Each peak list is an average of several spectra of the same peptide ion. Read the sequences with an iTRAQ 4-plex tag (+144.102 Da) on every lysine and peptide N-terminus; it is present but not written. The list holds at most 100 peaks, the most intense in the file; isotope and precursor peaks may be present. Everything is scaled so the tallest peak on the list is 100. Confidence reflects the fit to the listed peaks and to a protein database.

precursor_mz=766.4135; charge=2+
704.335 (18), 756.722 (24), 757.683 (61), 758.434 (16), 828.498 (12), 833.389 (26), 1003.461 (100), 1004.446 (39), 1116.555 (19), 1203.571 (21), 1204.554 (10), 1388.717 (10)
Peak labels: 704.335 = y6 | 833.389 = y7 +E | 1003.461 = y9 +GL | 1116.555 = y10 +I | 1203.571 = y11 +S | 828.498 = b7
Proposed peptide: LASIGLENTEANR
Confidence: 0.90
Modifications: only the fixed ones
Chemical formula: C61[13C]3H110N19[15N]O23
Calculated mass: 1530.8124 Da
Source protein: Fructose-bisphosphate aldolase 1, chloroplastic (FBA1, Q9SJU4)
Protein positions: 84-96
Order not shown by the fragments: L1-A2, G5-L6, N8-R13

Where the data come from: The sample under study is from Arabidopsis thaliana. Note that fragmentation was by CID.